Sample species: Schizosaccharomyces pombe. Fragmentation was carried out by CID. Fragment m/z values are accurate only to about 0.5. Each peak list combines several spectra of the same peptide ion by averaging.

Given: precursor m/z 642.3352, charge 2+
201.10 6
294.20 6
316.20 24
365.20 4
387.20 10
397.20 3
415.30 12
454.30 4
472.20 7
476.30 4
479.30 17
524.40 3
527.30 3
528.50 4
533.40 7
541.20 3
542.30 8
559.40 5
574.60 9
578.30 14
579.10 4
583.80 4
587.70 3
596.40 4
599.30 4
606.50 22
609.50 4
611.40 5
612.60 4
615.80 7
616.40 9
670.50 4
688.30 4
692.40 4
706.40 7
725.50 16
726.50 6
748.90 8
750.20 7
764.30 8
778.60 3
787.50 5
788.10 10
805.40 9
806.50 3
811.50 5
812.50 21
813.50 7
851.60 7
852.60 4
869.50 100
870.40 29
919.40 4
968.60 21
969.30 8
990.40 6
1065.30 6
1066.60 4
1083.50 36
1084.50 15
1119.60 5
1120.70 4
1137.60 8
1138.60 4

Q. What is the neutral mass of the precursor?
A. It is 1282.656 Da, since (m/z − 1.00728) × 2 gives that value.

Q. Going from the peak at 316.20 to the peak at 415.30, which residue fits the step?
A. A gap of 99.10 fits valine (V), residue mass 99.07.

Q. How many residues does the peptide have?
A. 12 amino acid residues.

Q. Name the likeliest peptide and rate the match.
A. SLDVGSFVNAFK [99%]

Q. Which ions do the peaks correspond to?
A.
294.20,y2 +FK
365.20,y3 +A
479.30,y4 +N
578.30,y5 +V
725.50,y6 +F
812.50,y7 +S
869.50,y8 +G
968.60,y9 +V
1083.50,y10 +D
201.10,b2 +SL
316.20,b3 +D
415.30,b4 +V
472.20,b5 +G
559.40,b6 +S
706.40,b7 +F
805.40,b8 +V
919.40,b9 +N
1137.60,b11 +AF
1066.60,y10-NH3
397.20,b4-H2O
454.30,b5-H2O
688.30,b7-H2O
787.50,b8-H2O
1119.60,b11-H2O
387.20,a4
726.50,y6 M+1
806.50,b8 M+1
813.50,y7 M+1
870.40,y8 M+1
1084.50,y10 M+1
1138.60,b11 M+1

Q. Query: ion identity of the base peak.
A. m/z 869.50 represents y8, namely the last 8 residues (GSFVNAFK), charge 1+.

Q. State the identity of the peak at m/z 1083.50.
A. m/z 1083.50 corresponds to y10, i.e. the last 10 residues (DVGSFVNAFK), charge 1+.

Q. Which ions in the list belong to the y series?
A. y2, y3, y4, y5, y6, y7, y8, y9 and y10.

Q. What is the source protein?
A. Uncharacterized protein C1235.01 (SPCC1235.01, O59779), residues 362 to 373.